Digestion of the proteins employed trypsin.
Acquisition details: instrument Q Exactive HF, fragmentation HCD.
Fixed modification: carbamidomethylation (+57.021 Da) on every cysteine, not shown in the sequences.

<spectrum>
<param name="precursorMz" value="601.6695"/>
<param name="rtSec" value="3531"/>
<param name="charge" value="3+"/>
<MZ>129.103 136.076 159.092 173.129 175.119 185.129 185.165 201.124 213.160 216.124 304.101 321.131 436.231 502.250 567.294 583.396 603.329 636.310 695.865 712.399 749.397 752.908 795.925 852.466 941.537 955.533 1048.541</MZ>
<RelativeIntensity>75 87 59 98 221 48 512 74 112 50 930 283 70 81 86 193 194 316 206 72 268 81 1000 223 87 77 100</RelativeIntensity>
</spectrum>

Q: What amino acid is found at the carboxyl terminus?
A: R, arginine.

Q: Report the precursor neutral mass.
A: That works out to 1801.987 Da: (m/z − 1.00728) × 3.

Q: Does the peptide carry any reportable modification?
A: Nope.

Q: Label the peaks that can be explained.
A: 159.092 imm W | 173.129 internal LS-CO | 175.119 y1 | 185.129 internal LA | 185.165 a2 | 201.124 internal LS | 213.160 b2 | 436.231 y3 | 636.310 y5 | 695.865 y11^2 | 749.397 y6 | 795.925 y13^2 | 852.466 y14^2

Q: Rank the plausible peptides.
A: VLSLADRWILAEFNR, 0.99

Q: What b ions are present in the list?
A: b2.

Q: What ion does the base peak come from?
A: The ion at m/z 795.925 is y13^2, corresponding to the last 13 residues (SLADRWILAEFNR), charge 2+.

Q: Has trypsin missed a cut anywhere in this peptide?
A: Cleavage did not occur after R7; the total is 1.

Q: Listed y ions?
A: y1, y3, y5, y6, y11, y13 and y14.